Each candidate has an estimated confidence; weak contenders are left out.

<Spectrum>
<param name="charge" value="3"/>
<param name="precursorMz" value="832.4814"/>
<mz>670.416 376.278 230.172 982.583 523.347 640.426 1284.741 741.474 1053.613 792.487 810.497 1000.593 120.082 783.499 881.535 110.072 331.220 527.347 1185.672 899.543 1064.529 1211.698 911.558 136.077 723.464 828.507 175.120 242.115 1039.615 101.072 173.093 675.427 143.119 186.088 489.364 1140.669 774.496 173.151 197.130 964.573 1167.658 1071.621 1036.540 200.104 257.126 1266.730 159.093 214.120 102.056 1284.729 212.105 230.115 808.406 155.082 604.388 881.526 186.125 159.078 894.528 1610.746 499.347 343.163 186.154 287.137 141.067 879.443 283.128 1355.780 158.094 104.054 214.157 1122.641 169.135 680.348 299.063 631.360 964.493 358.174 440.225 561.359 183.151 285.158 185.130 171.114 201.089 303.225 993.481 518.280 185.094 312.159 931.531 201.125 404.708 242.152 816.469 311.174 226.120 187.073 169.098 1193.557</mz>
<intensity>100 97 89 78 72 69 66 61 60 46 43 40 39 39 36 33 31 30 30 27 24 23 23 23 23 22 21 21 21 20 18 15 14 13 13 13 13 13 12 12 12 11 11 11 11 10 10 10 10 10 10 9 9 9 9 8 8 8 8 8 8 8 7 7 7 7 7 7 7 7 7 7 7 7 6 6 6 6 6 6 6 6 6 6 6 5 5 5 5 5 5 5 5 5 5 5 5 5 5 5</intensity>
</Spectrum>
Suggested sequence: [TMT6plex]-TPVLTSATANVATGAQLFFK[TMT6plex]
Assignment confidence: secure, 99%
Runners-up: none close
Modifications: a TMT 6/10/11-plex tag on the N-terminus and a TMT 6/10/11-plex tag on K20; Chemical formula: C109[13C]8H189N25[15N]2O32; Monoisotopic mass: 2494.4201 Da; Error: +0.9 ppm; Backbone bonds with an ion: 16 of 19; Precursor neutral mass: 2494.422 Da; Stretches of unproven order: P2-L4, G14-A15
Matched peaks: 101.072 is Q immonium, 120.082 is F immonium, 141.067 is int. SA-H2O, 143.119 is int. VA-CO, 155.082 is int. AT-H2O, 158.094 is int. AN-CO, 159.078 is int. SA, 169.135 is int. PV-CO, 171.114 is int. VA, 173.093 is int. AT, 186.088 is int. AN, 186.125 is int. NV-CO, 197.130 is int. PV, 200.104 is int. AQ, 212.105 is int. ATG-H2O, 214.120 is int. NV, 214.157 is int. QL-CO, 230.115 is int. ATG, 230.172 is whole tag, 242.152 is int. QL, 257.126 is int. GAQ, 285.158 is int. ANV, 287.137 is int. TAN, 303.225 is a1, 331.220 is b1, 358.174 is int. ATAN, 376.278 is y1, 499.347 is a3, 523.347 is y2, 640.426 is b4, 670.416 is y3, 723.464 is b5-H2O, 741.474 is b5, 783.499 is y4, 810.497 is b6-H2O, 828.507 is b6, 881.526 is b7-H2O, 894.528 is y5-NH3, 899.543 is b7, 911.558 is y5, 1000.593 is b8, 1039.615 is y7, 1053.613 is b9-H2O, 1071.621 is b9, 1140.669 is y8, 1167.658 is b10-H2O, 1185.672 is b10, 1211.698 is y9, 1266.730 is b11-H2O, 1284.741 is b11, 1355.780 is b12

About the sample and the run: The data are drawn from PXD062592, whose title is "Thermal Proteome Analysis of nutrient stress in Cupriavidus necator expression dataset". Sample organism: Cupriavidus necator H16. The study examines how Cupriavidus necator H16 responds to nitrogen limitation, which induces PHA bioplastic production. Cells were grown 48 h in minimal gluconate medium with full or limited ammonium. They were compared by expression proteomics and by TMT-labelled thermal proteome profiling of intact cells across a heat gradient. Sample details: strain: H16; material: cells. Digestion was done with trypsin. Source instrument: Q Exactive. Processing: isotope clusters collapsed and converted to charge 1; other peaks left as measured.